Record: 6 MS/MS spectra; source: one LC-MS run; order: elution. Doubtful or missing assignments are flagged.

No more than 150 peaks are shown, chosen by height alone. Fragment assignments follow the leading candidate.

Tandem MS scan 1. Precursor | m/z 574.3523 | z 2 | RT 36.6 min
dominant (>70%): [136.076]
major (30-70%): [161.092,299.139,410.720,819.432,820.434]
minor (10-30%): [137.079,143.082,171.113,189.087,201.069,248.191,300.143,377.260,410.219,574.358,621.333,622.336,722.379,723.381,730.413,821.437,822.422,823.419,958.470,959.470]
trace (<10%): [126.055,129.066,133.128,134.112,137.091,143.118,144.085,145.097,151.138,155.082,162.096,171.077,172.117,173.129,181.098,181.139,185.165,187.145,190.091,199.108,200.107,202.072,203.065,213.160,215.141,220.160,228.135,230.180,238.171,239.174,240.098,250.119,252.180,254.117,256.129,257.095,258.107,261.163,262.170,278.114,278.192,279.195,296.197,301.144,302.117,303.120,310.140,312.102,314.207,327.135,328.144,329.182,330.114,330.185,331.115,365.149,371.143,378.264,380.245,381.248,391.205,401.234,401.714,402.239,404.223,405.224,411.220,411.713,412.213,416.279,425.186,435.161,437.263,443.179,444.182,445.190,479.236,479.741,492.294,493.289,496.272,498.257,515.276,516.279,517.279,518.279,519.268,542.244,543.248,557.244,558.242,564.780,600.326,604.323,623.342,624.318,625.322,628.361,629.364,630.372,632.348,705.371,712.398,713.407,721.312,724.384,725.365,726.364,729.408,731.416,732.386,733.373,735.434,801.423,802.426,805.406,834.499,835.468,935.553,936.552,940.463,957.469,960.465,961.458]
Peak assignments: 151.14 [y1 +K(+4)] | 380.25 [y3 +TQ] | 735.43 [y6 +INQ] | 834.50 [y7 +V] | 935.55 [y8 +T] | 213.16 [b2 +VL] | 314.21 [b3 +T] | 133.13 [y1-H2O] | 134.11 [y1-NH3] | 296.20 [b3-H2O] | 185.17 [a2] | 574.36 [prec^2] | 936.55 [y8 isotope]
Putative peptide: VLTVINQTQK(+4)
Estimated probability: 75%
Runners-up: other (25%)

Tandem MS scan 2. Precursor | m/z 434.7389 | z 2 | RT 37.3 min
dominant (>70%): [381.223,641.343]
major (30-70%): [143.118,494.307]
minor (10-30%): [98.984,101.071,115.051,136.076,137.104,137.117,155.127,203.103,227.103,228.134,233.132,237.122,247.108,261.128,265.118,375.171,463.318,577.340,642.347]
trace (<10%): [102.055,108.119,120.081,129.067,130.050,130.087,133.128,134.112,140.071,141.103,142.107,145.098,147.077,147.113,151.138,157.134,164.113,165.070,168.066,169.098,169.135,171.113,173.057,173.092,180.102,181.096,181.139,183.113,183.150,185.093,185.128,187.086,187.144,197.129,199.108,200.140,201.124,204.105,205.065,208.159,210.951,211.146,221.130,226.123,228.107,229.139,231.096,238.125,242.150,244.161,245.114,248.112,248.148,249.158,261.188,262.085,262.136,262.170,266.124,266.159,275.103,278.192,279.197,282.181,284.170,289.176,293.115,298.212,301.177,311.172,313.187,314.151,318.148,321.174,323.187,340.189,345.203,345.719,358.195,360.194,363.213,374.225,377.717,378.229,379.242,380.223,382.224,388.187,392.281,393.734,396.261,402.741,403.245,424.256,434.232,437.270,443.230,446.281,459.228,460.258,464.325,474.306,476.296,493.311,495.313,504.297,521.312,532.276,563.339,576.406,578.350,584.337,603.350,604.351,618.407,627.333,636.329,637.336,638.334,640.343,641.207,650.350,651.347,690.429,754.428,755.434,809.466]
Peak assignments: 155.13 [y1 +K(+8)] | 284.17 [y2 +E] | 381.22 [y3 +P] | 494.31 [y4 +L] | 641.34 [y5 +M(ox)] | 321.17 [y5^2] | 754.43 [y6 +I] | 377.72 [y6^2] | 115.05 [b2 +GG] | 228.13 [b3 +I] | 375.17 [b4 +M(ox)] | 137.12 [y1-H2O] | 266.16 [y2-H2O] | 363.21 [y3-H2O] | 476.30 [y4-H2O] | 577.34 [y5-CH4SO] | 289.18 [y5-CH4SO^2] | 690.43 [y6-CH4SO] | 345.72 [y6-CH4SO^2] | 311.17 [b4-CH4SO] | 424.26 [b5-CH4SO] | 521.31 [b6-CH4SO] | 650.35 [b7-CH4SO] | 200.14 [a3] | 402.74 [prec-CH4SO^2] | 318.15 [int(GIM(ox))] | 340.19 [int(LPE)] | 102.06 [imm(E)] | 229.14 [b3 isotope] | 382.22 [y3 isotope] | 403.25 [prec-CH4SO^2 isotope] | 495.31 [y4 isotope] | 642.35 [y5 isotope] | 755.43 [y6 isotope]
Putative peptide: GGIM(ox)LPEK(+8)
Estimated probability: 99%

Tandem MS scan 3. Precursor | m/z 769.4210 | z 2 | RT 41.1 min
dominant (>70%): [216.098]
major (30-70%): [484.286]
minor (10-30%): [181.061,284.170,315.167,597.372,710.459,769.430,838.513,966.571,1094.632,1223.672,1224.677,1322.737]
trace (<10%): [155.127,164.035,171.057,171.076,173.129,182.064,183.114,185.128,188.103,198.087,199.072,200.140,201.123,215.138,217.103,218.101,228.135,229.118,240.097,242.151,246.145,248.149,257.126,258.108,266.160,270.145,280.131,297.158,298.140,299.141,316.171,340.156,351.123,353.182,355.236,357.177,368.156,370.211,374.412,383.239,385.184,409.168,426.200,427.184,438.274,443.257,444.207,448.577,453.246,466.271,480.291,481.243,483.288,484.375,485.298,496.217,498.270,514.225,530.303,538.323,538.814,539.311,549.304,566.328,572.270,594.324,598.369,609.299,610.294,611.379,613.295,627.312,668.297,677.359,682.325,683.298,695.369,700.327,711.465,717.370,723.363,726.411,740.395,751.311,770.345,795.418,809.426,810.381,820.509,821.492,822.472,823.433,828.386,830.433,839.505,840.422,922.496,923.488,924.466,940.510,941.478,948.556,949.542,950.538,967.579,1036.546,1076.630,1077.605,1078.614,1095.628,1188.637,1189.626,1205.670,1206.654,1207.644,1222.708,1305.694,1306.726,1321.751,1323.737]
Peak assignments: 155.13 [y1 +K(+8)] | 284.17 [y2 +E] | 383.24 [y3 +V] | 484.29 [y4 +T] | 597.37 [y5 +I] | 710.46 [y6 +L] | 838.51 [y7 +Q] | 966.57 [y8 +Q] | 1094.63 [y9 +Q] | 1223.67 [y10 +E] | 1322.74 [y11 +V] | 216.10 [b2 +SQ] | 315.17 [b3 +V] | 444.21 [b4 +E] | 572.27 [b5 +Q] | 700.33 [b6 +Q] | 828.39 [b7 +Q] | 941.48 [b8 +L] | 266.16 [y2-H2O] | 466.27 [y4-H2O] | 820.51 [y7-H2O] | 821.49 [y7-NH3] | 948.56 [y8-H2O] | 949.54 [y8-NH3] | 1076.63 [y9-H2O] | 1077.61 [y9-NH3] | 538.81 [y9-H2O^2] | 1205.67 [y10-H2O] | 1206.65 [y10-NH3] | 198.09 [b2-H2O] | 199.07 [b2-NH3] | 297.16 [b3-H2O] | 298.14 [b3-NH3] | 426.20 [b4-H2O] | 427.18 [b4-NH3] | 683.30 [b6-NH3] | 810.38 [b7-H2O] | 1036.55 [b9-H2O] | 188.10 [a2] | 173.13 [int(TV-CO)] | 183.11 [int(TV-H2O)] | 200.14 [int(QV-CO)] | 201.12 [int(TV)] | 215.14 [int(IT)] | 228.14 [int(QV)] | 229.12 [int(VE)] | 240.10 [int(EQ-H2O)] | 242.15 [int(QL)] | 257.13 [int(QQ)] | 258.11 [int(EQ)] | 355.24 [int(QLI)] | 357.18 [int(QVE)] | 370.21 [int(QQL)] | 385.18 [int(QQQ)] | 498.27 [int(QQQL)] | 514.23 [int(EQQQ)] | 217.10 [b2 isotope] | 299.14 [b3-NH3 isotope] | 316.17 [b3 isotope] | 539.31 [y9-H2O^2 isotope] | 598.37 [y5 isotope] | 711.47 [y6 isotope] | 950.54 [y8-NH3 isotope] | 967.58 [y8 isotope] | 1078.61 [y9-NH3 isotope] | 1095.63 [y9 isotope] | 1224.68 [y10 isotope] | 1323.74 [y11 isotope]
Putative peptide: SQVEQQQLITVEK(+8)
Estimated probability: 99%

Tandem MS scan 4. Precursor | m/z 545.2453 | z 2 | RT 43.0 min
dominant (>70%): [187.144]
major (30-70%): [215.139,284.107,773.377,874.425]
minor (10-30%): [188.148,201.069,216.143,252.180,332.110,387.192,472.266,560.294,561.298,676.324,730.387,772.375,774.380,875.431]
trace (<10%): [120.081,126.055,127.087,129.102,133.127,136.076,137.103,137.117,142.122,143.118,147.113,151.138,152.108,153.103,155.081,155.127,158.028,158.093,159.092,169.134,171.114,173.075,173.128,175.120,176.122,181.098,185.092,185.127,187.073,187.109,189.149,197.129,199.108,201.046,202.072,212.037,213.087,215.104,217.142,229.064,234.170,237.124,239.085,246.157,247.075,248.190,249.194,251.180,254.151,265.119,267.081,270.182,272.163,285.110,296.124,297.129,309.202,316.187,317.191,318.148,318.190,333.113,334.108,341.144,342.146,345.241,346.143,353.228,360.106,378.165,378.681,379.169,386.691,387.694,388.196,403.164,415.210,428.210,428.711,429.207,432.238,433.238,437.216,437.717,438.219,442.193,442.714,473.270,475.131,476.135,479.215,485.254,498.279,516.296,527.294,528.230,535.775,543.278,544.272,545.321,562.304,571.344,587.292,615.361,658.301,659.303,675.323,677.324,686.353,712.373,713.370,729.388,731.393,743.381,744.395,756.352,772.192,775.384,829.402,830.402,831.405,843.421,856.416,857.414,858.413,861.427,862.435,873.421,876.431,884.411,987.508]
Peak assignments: 155.13 [y1 +K[+8.0142]] | 252.18 [y2 +P] | 353.23 [y3 +T] | 516.30 [y4 +Y] | 615.36 [y5 +V] | 730.39 [y6 +D] | 861.43 [y7 +M] | 360.11 [b2 +C[+125.0477]M] | 475.13 [b3 +D] | 137.12 [y1-H2O] | 234.17 [y2-H2O] | 498.28 [y4-H2O] | 712.37 [y6-H2O] | 843.42 [y7-H2O] | 201.07 [a1] | 332.11 [a2] | 136.08 [imm(Y)] | 202.07 [a1 isotope] | 333.11 [a2 isotope] | 476.14 [b3 isotope] | 731.39 [y6 isotope] | 862.44 [y7 isotope]
Putative peptide: C[+125.0477]MDVYTPK[+8.0142]
Estimated probability: 90%

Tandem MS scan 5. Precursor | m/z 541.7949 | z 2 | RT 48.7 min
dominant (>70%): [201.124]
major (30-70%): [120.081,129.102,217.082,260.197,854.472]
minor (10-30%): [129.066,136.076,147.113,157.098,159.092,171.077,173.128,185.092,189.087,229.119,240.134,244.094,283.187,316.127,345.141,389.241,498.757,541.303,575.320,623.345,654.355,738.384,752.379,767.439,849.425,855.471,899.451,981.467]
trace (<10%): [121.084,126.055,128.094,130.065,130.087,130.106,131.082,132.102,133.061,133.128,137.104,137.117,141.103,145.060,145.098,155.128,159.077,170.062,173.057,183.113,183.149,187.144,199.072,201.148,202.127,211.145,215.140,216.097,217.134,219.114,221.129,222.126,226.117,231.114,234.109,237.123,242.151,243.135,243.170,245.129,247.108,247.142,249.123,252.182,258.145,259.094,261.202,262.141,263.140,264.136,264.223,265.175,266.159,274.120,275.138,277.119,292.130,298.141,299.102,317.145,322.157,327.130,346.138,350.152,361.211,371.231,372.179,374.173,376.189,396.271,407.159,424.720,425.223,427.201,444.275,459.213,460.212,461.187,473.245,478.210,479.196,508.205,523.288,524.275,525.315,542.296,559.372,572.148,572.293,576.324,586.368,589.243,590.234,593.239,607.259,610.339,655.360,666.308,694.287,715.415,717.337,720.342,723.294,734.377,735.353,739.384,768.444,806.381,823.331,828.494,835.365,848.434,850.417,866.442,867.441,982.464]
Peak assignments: 155.13 [y1 +K(+8)] | 283.19 [y2 +Q] | 396.27 [y3 +I] | 525.32 [y4 +E] | 654.36 [y5 +E] | 767.44 [y6 +L] | 854.47 [y7 +S] | 229.12 [b2 +DL] | 137.12 [y1-H2O] | 265.18 [y2-H2O] | 266.16 [y2-NH3] | 298.14 [b3-H2O] | 201.12 [a2] | 202.13 [a2 isotope] | 655.36 [y5 isotope] | 768.44 [y6 isotope] | 855.47 [y7 isotope]
Putative peptide: DLSLEEIQK(+8)
Estimated probability: 98%

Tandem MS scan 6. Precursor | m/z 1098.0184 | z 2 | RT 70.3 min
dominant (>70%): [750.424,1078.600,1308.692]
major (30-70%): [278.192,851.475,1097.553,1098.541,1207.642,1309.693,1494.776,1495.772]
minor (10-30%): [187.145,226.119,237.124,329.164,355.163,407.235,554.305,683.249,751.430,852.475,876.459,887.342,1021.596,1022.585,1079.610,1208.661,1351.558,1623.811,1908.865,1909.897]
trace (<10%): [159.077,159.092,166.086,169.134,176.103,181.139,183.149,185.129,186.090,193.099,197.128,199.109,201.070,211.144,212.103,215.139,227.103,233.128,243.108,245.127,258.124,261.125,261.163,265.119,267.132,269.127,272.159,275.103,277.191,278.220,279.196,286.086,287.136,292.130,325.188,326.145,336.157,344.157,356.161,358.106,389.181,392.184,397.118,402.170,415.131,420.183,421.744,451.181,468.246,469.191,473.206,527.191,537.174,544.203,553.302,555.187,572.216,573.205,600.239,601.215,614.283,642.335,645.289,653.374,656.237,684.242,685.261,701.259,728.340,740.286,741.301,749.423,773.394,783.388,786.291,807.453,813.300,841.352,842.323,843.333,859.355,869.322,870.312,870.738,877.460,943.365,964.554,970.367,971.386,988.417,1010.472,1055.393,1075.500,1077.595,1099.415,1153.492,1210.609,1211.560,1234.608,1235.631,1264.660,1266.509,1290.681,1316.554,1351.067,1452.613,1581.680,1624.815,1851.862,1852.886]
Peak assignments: 181.14 [y1 +R[+6.0201]] | 278.19 [y2 +P] | 407.24 [y3 +E] | 554.31 [y4 +F] | 653.37 [y5 +V] | 750.42 [y6 +P] | 851.48 [y7 +T] | 964.55 [y8 +I] | 1078.60 [y10 +GG] | 1207.64 [y11 +E] | 1308.69 [y12 +T] | 1494.78 [y13 +W] | 1623.81 [y14 +E] | 1851.86 [y15 +C[+125.0477]] | 159.08 [b2 +TG] | 287.14 [b3 +Q] | 344.16 [b4 +G] | 572.22 [b5 +C[+125.0477]] | 701.26 [b6 +E] | 887.34 [b7 +W] | 261.16 [y2-NH3] | 1290.68 [y12-H2O] | 1010.47 [y17-NH3^2] | 269.13 [b3-H2O] | 326.15 [b4-H2O] | 555.19 [b5-NH3] | 683.25 [b6-H2O] | 869.32 [b7-H2O] | 870.31 [b7-NH3] | 970.37 [b8-H2O] | 169.13 [int(PV-CO)] | 186.09 [int(GQ)] | 187.15 [int(IT-CO)] | 197.13 [int(PV)] | 199.11 [int(TP)] | 215.14 [int(IT)] | 227.10 [int(EP)] | 243.11 [int(GQG)] | 272.16 [int(GIT)] | 286.09 [int(GC[+125.0477])] | 358.11 [int(C[+125.0477]E)] | 397.12 [int(GC[+125.0477]E-H2O)] | 415.13 [int(GC[+125.0477]E)] | 159.09 [imm(W)] | 279.20 [y2 isotope] | 751.43 [y6 isotope] | 852.48 [y7 isotope] | 1079.61 [y10 isotope] | 1309.69 [y12 isotope] | 1495.77 [y13 isotope] | 1624.82 [y14 isotope]
Putative peptide: TGQGC[+125.0477]EWTEGGITPVFEPR[+6.0201]
Estimated probability: 90%

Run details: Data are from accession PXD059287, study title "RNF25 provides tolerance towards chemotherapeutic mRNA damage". Organism: Homo sapiens. Experimental condition: strain: HAP1; material: cells; dose: 5 µM; time: 4 hours; extract: diGly (ubiquitin remnant) peptide enrichment. Peptides were produced with trypsin as the protease. Fragmentation: HCD; instrument: Q Exactive Plus.